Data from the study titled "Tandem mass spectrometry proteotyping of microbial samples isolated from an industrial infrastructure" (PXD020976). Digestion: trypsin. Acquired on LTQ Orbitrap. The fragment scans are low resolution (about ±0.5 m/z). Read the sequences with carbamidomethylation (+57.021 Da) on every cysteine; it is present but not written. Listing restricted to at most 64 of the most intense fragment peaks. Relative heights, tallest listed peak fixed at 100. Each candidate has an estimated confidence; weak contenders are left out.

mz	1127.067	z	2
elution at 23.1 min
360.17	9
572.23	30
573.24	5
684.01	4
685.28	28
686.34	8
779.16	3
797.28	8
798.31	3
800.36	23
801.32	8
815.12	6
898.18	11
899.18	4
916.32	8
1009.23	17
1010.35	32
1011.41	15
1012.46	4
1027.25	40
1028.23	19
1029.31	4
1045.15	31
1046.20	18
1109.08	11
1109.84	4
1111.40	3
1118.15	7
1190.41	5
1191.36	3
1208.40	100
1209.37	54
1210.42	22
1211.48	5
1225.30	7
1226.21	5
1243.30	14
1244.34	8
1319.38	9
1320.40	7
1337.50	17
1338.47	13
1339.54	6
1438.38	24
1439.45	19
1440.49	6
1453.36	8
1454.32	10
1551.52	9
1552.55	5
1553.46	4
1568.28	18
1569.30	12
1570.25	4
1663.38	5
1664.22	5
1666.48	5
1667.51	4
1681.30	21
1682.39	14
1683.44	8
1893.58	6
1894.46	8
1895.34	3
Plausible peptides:
  LGSLSEDITEPTPIDLPDGQR (near certain)
Modified residues: none
Elemental formula: C96H157N25O37
Calculated monoisotopic mass: 2252.1172 Da
From protein: Glutamate--cysteine ligase (gshA, A0A2N4TVZ4)
Residues: 129-149
Residues the ladder does not order: L1-E6, P13-I14, P17-D18, G19-R21
Annotated peaks: 360.17 -> y3, 572.23 -> y5, 573.24 -> y5 13C, 684.01 -> b7-H2O, 685.28 -> y6, 686.34 -> y6 13C, 797.28 -> b8-H2O, 798.31 -> b8-H2O 13C, 800.36 -> y7, 801.32 -> y7 13C, 815.12 -> b8, 898.18 -> b9-H2O or y16(2+), 916.32 -> b9, 1010.35 -> y9, 1011.41 -> y9 13C, 1027.25 -> b10-H2O, 1028.23 -> b10-H2O 13C, 1045.15 -> b10, 1046.20 -> b10 13C, 1111.40 -> y10, 1190.41 -> y11-H2O, 1208.40 -> y11, 1209.37 -> y11 13C, 1225.30 -> b12-H2O, 1226.21 -> b12-H2O 13C, 1243.30 -> b12, 1244.34 -> b12 13C, 1319.38 -> y12-H2O, 1337.50 -> y12, 1338.47 -> y12 13C, 1438.38 -> y13, 1439.45 -> y13 13C, 1453.36 -> b14, 1551.52 -> y14, 1552.55 -> y14 13C, 1666.48 -> y15, 1667.51 -> y15 13C, 1893.58 -> b18, 1894.46 -> b18 13C